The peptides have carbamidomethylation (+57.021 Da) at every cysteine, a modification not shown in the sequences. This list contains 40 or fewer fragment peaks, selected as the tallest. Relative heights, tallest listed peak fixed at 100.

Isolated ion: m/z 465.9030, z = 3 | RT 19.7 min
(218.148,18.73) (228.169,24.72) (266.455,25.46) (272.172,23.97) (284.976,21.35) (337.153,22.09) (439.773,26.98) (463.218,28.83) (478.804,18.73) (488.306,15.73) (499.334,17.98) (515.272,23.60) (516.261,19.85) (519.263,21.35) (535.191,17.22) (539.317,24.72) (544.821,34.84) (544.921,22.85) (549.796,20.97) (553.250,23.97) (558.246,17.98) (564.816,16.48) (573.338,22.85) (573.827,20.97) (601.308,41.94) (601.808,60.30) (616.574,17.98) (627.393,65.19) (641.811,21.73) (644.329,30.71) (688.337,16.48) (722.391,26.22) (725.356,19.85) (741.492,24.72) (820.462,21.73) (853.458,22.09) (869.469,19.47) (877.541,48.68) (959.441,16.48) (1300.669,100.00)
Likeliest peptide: IGEENKGWTYAK [probable, 90%]
Mods: none | Monoisotopic mass: 1394.6830 Da | Matched intensity: 8% | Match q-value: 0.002 | Source protein: Acyl-CoA dehydrogenase (CCNA_02215, A0A0H3C9U5) | Position in protein: 233-244 | Taxon: Caulobacter vibrioides
Ions assigned: {"y2": 218.148, "y11^2": 641.811, "y6": 725.356, "y7": 853.458}

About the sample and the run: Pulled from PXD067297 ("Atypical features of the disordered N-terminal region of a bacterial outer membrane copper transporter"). The sample is from Caulobacter vibrioides NA1000. Sample details: strain: NA1000; medium: PYE. Protease: trypsin. Recorded on timsTOF Pro.